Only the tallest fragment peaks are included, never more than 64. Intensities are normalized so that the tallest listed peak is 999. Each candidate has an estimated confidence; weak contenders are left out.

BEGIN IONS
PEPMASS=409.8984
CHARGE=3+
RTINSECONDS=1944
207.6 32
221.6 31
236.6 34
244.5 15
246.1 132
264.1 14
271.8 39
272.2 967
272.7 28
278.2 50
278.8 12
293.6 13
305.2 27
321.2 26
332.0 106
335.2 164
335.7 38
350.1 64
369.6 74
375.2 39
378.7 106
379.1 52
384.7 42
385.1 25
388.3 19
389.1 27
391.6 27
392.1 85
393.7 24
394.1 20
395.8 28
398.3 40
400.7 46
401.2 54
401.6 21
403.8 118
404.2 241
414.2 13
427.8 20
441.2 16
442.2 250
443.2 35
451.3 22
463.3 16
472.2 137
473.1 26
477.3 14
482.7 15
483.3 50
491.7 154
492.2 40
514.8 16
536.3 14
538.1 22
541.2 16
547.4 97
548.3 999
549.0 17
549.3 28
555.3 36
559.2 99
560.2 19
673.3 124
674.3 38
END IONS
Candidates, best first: {"(tmtpro)-HINSPEAR": "99%"}
Chemical formula: C46[13C]7H87N15[15N]2O16
Bonds covered: 6 of 7
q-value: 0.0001
Identified fragments: 246.1 (y2), 375.2 (y3), 472.2 (y4), 236.6 (y4(2+)), 559.2 (y5), 673.3 (y6), 393.7 (y7(2+)), 442.2 (b1), 555.3 (b2), 335.2 (b3(2+)), 378.7 (b4(2+)), 491.7 (b6(2+)), 404.2 (p-18(3+)), 443.2 (b1 13C), 473.1 (y4 13C), 560.2 (y5 13C), 674.3 (y6 13C)

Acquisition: Sample: Streptomyces formicae. Conditions of this sample: material: whole-cell biomass; medium: SFM agar; time: 5 days growth. The sample was digested using trypsin. Instrument: Orbitrap Eclipse; fragmentation: CID. Low-resolution MS/MS; allow 0.5 m/z on fragment masses.